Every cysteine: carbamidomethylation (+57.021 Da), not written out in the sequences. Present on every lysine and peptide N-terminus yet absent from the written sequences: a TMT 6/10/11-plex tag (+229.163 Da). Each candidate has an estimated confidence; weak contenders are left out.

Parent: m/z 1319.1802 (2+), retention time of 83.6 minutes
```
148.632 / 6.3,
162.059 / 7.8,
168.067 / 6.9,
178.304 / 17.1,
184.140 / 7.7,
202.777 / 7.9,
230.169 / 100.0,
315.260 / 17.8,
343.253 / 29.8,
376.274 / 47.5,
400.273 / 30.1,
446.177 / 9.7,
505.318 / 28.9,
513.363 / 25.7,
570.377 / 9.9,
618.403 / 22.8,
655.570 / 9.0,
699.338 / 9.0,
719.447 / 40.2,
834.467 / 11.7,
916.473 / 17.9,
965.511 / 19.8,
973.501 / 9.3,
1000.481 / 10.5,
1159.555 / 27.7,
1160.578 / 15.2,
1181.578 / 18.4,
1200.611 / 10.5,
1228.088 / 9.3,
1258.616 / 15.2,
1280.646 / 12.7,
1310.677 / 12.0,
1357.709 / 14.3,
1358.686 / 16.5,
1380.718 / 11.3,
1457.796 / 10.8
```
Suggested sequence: IGLGCGEGGEVVVTDMDTIEK (firm, 99%)
Modifications: only the fixed ones
Molecular formula: C106[13C]8H191N25[15N]2O39S2
Precursor mass error: +0.6 ppm
Explained intensity: 76%
Source protein: Ubiquitin-like modifier-activating enzyme 1 (Uba1, Q02053)
Taxon: Mus musculus
Measured neutral mass: 2636.346 Da
Termini: one end was not made by the enzyme
Stretches of unproven order: C5-E7, G9-E10, T14-D15
Marked peaks: y1 = 376.27, y2 = 505.32, y3 = 618.40, y4 = 719.45, y5 = 834.47, y6 = 965.51, y8 = 1181.58, y9 = 1280.65, b1 = 343.25, b2 = 400.27, b3 = 513.36, b4 = 570.38, b7 = 916.47, b8 = 973.50, b10 = 1159.56, b11 = 1258.62, b12 = 1357.71, a1 = 315.26, precursor-NH3^2+ = 1310.68, tag ion = 230.17

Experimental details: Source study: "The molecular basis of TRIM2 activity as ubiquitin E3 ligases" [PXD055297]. The study covers Homo sapiens and Mus musculus. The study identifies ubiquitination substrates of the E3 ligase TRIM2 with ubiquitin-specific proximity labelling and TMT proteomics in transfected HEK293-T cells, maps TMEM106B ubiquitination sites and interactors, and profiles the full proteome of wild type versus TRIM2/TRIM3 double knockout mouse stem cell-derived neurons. Conditions of this sample: method: TMT isobaric labelling, high pH reversed-phase fractionation, nanoLC-MS/MS DDA; fraction: fraction 10. Peptides were generated by digestion with trypsin. The spectra were recorded with HCD fragmentation.